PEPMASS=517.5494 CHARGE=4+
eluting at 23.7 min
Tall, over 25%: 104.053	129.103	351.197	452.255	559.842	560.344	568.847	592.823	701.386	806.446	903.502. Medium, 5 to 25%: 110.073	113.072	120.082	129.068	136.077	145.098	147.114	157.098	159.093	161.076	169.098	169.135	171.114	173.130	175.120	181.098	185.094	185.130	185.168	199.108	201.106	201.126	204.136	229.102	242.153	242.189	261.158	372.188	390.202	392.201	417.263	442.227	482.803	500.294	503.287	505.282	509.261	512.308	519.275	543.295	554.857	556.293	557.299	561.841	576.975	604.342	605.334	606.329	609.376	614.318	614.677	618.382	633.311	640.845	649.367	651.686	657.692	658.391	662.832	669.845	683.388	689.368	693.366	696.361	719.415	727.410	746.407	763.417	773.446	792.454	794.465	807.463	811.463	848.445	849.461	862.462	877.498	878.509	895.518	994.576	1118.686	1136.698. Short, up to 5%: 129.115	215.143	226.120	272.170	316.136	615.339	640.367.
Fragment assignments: y1 at 147.114, y2 at 204.136, y3 at 261.158, y4 at 390.202, y5 at 503.287, y6 at 604.342, y7 at 701.386, y7^2 at 351.197, b2 at 242.189, b9^2 at 482.803, b11 at 1136.698, b11^2 at 568.847, b12^2 at 618.382, y1-H2O at 129.103, y4-H2O at 372.188, y11-H2O^2 at 543.295, b11-H2O at 1118.686, b11-H2O^2 at 559.842, b12-H2O^2 at 609.376, immonium M at 104.053, immonium R at 129.115, b11-H2O^2 isotope at 560.344
Assignment: IKGVERPAIATVMPTLEGGK
ID confidence: secure, 99%
Chemical formula: C91H159N25O27S; Theoretical neutral mass: 2066.1558 Da; Matched intensity: 39%; From protein: Phosphate acyltransferase (plsX, A0A8S0X0R7); Taxon: Acididesulfobacillus acetoxydans; Order not fixed by the main ion series: I1-K2, G3-I9, A10-T11
Probably mixed in: MPSITLMNK, charge 2, m/z 517.78; its peaks: b2 at 229.102, b3 at 316.136, y3 at 392.201, y4 at 505.282, y5 at 606.329, y6 at 719.415, y7 at 806.446, y8 at 903.502

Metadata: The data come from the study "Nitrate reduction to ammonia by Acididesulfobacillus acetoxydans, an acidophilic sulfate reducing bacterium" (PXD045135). Biological source: Acididesulfobacillus acetoxydans. Experimental condition: strain: DSM 29876; material: cells; medium: anoxic basal medium with glycerol and yeast extract; time: mid-exponential phase; treatment: nitrate as electron acceptor (20 mM nitrate). Digestion protease: trypsin. Spectra from Orbitrap Exploris 480, fragmentation method HCD.